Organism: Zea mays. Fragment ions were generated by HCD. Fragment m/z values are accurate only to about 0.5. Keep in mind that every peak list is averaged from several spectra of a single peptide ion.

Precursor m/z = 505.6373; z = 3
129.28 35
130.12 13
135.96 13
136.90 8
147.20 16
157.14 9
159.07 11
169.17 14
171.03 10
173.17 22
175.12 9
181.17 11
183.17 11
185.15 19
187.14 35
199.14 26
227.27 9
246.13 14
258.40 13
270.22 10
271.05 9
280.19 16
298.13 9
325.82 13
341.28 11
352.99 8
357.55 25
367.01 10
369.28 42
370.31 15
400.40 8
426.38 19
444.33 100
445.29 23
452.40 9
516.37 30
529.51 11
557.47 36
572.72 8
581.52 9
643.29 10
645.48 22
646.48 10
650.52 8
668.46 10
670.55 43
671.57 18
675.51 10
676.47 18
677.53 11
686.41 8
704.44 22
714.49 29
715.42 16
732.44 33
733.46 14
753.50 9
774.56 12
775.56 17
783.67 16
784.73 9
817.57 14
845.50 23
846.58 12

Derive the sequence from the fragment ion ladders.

For precursor m/z 505.6373 and charge 3+: neutral mass 1513.890 Da.

y series read C-terminus first; origin at water plus a proton (19.018):
y1 147.20: +128.18 = K/Q
y2 246.13: +98.93 = V
y4 444.33: +198.20 = a gap, perhaps P + T, or V + V
y5 557.47: +113.14 = L/I
y6 670.55: +113.08 = L/I
y7 783.67: +113.12 = L/I
Last y ion to whole peptide (MH+): 731.23 = a stretch that the mass alone does not identify

The b series is read from the N-terminus and starts from a proton (1.007):
b2 270.22: +269.21 = a gap, perhaps L/I + R
b3 369.28: +99.06 = V
b4 516.37: +147.09 = a gap consistent with F, or M(+15.99)
b5 645.48: +129.11 = E
b6 732.44: +86.96 = S
b7 845.50: +113.06 = L/I

Combined: (269.21 Da)V(147.09 Da)ESLLL(198.20 Da)V(K/Q). These steps give only the mass of each gap. L is written for L/I.

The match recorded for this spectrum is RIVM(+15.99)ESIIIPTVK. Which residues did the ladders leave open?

RI accounts for the 269.21 gap (calc. 269.185).
M(+15.99) accounts for the 147.09 gap (calc. 147.035).
PT accounts for the 198.20 gap (calc. 198.100).
Its calculated mass is 1513.890 Da, and the precursor gives 1513.890.

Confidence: confident, 99%
Identified fragments:
mz,ion
444.33,y4
670.55,y6
369.28,b3
557.47,y5
129.28,a1 or y1-H2O
732.44,b6
516.37,b4
445.29,y4 iso1
845.50,b7
645.48,b5
426.38,y4-H2O
671.57,y6 iso1
783.67,y7
147.20,y1
370.31,b3 iso1
733.46,b6 iso1
246.13,y2
846.58,b7 iso1
646.48,b5 iso1
270.22,b2
367.01,b6++
784.73,y7 iso1